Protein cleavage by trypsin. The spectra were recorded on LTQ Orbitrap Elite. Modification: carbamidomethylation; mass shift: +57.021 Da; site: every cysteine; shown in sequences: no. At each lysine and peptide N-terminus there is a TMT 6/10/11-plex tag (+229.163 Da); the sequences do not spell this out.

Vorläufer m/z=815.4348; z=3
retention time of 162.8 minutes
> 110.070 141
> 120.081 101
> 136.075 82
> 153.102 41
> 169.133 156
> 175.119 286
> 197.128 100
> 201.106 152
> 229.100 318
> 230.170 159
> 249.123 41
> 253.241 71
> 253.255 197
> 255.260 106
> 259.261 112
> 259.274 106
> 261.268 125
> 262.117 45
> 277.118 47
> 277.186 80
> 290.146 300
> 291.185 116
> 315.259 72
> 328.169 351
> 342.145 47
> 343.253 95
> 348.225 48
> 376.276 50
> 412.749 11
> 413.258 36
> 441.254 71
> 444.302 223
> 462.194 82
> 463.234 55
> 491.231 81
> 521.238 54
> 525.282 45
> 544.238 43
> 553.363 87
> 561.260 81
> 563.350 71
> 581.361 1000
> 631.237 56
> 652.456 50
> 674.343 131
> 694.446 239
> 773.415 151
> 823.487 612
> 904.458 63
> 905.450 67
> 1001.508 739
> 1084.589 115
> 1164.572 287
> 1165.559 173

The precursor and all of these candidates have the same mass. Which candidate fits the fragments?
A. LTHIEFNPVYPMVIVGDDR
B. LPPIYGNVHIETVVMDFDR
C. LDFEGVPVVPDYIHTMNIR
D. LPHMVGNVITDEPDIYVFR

Select A (LTHIEFNPVYPMVIVGDDR).

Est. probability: 0.99
Labelled peaks: y_1 175.119, y_2 290.146, y_4 462.194, y_5 561.260, y_6 674.343, y_7 773.415, y_8 904.458, y_9 1001.508, y_10 1164.572, b_1 343.253, b_2 444.302, b_3 581.361, b_3²⁺ 291.185, b_4 694.446, b_5 823.487, b_7 1084.589, y_5-NH3 544.238, b_3-H2O 563.350, a_1 315.259, a_3 553.363, internal PV-CO 169.133, internal PV 197.128, internal PM-CO 201.106, internal PM 229.100, internal EF-CO 249.123, internal FN 262.117, internal EF 277.118, internal PMV 328.169, internal PMVI 441.254, internal VYPM 491.231, Imm-H 110.070, Imm-F 120.081, Imm-Y 136.075, whole tag 230.170